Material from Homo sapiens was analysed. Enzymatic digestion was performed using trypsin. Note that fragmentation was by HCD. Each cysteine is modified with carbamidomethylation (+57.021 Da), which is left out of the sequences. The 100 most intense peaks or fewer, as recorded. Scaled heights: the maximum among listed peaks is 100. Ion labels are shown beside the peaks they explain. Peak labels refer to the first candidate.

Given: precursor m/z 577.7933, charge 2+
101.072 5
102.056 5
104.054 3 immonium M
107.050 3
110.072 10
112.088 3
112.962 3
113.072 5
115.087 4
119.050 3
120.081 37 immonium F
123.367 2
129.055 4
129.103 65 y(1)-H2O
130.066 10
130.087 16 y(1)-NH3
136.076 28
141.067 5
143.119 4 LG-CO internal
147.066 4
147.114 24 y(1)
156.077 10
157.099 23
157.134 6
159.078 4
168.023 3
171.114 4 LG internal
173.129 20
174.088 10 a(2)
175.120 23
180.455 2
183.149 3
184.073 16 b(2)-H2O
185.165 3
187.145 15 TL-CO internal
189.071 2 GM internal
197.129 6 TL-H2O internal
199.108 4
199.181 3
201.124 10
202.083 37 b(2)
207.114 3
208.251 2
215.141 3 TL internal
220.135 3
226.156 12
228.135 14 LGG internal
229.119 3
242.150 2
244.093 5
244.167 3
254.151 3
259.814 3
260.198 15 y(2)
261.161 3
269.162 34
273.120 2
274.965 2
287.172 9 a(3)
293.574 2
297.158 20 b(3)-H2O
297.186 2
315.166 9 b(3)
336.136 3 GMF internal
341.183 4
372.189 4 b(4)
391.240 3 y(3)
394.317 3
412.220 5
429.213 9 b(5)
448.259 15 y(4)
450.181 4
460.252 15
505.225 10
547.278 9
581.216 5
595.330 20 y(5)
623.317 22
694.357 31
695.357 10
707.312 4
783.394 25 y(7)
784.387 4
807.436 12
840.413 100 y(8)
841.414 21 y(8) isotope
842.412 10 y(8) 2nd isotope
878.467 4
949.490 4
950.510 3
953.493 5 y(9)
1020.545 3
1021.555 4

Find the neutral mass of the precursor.
M = (m/z − 1.00728) × 2 = 1153.572 Da.

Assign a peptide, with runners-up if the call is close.
  [+43.0058]-GTLGGMFGMLK	0.99

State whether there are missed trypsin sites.
No.

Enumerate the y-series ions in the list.
y1, y2, y3, y4, y5, y7, y8 and y9.

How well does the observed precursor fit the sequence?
+8.4 ppm, based on a calculated m/z of 577.7885.